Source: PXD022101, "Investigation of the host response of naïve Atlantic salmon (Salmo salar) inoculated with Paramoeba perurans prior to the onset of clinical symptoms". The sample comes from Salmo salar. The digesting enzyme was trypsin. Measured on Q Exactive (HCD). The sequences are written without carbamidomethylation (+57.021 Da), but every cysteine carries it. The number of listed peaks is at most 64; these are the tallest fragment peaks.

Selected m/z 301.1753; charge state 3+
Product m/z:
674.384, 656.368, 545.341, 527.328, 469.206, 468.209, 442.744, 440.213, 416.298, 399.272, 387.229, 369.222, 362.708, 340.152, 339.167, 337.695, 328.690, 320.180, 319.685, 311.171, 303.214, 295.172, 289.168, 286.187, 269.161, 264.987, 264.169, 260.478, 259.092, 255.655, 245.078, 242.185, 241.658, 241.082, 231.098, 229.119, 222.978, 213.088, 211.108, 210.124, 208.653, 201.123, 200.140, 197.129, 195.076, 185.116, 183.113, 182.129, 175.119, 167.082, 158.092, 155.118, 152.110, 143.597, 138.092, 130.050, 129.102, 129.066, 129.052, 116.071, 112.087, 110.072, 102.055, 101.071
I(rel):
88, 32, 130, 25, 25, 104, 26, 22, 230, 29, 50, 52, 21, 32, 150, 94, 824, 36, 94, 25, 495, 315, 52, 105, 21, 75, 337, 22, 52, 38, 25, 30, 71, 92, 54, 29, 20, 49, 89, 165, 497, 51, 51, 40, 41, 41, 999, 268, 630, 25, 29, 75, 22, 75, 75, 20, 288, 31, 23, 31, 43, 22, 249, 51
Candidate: QVEELKR
Posterior probability: 99%
Formula: C38H68N12O13
Theoretical neutral mass: 900.5029 Da
Explained intensity: 66%
Bonds covered: 6 of 6
Observed mass: 900.504 Da
Order taken from the database: none
Identified fragments:
101.071 → a1
102.055 → imm. E
112.087 → imm. R-NH3
143.597 → y2-NH3^2+
152.110 → y2^2+
158.092 → y1-NH3
175.119 → y1
200.140 → a2
201.123 → internal-VE-CO
208.653 → y3^2+
210.124 → b2-H2O
211.108 → b2-NH3
229.119 → internal-VE
231.098 → internal-EE-CO
241.082 → internal-EE-H2O
242.185 → internal-LK
259.092 → internal-EE
264.169 → y4-H2O^2+
286.187 → y2-NH3
295.172 → p-H2O^3+
303.214 → y2
328.690 → y5-H2O^2+
337.695 → y5^2+
339.167 → b3-H2O
340.152 → b3-NH3
387.229 → y6^2+
399.272 → y3-NH3
416.298 → y3
468.209 → b4-H2O
527.328 → y4-H2O
545.341 → y4
656.368 → y5-H2O
674.384 → y5